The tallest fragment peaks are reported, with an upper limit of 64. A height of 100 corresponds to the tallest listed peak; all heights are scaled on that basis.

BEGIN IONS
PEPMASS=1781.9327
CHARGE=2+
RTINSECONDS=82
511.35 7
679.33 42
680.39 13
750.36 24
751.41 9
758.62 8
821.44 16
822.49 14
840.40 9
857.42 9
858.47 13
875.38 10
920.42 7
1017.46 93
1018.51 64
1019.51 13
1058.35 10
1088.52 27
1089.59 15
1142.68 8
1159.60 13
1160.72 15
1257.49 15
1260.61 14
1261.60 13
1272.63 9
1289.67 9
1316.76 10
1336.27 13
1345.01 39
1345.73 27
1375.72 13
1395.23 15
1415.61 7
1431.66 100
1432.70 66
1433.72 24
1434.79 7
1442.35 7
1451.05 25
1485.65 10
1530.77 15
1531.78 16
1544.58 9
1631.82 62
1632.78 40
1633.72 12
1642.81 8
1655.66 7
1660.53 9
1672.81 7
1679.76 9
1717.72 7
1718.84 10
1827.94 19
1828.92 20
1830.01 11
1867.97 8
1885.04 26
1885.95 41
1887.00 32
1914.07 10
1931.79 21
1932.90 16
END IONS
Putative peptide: TNSSSSVLVGPLFGSSGTGPVTVGNTAAPVAAPAPVAPK
Estimated confidence: very strong
Molecular formula: C157H256N42O52
Calculated monoisotopic mass: 3561.8679 Da
Precursor error: -4.8 ppm
Intensity explained: 70%
Cleavages seen: 17 of 38
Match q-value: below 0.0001
Observed mass: 3561.851 Da
Peaks accounted for: y5+ 511.35 | y7+ 679.33 | y7+ isotope 680.39 | y8+ 750.36 | y8+ isotope 751.41 | y9+ 821.44 | b9-H2O+ 857.42 | b9-NH3+ 858.47 | b9+ 875.38 | y10+ 920.42 | y11+ 1017.46 | y11+ isotope 1018.51 | y12+ 1088.52 | y12+ isotope 1089.59 | y13+ 1159.60 | y14+ 1260.61 | b13-NH3+ 1272.63 | b13+ 1289.67 | y30++ 1345.01 | b15-H2O+ 1415.61 | y16+ 1431.66 | y16+ isotope 1432.70 | y32++ 1451.05 | y17+ 1530.77 | y17+ isotope 1531.78 | y18+ 1631.82 | y18+ isotope 1632.78 | b19-H2O+ 1717.72 | b19-NH3+ 1718.84 | y20+ 1827.94 | y20+ isotope 1828.92 | y21-NH3+ 1867.97 | y21+ 1885.04 | b21+ 1931.79 | b21+ isotope 1932.90

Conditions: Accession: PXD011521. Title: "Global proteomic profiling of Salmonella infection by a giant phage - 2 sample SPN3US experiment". Proteolysis was carried out with trypsin. Tandem mass spectra were obtained on LTQ Orbitrap Velos. The fragment scans are low resolution (about ±0.5 m/z).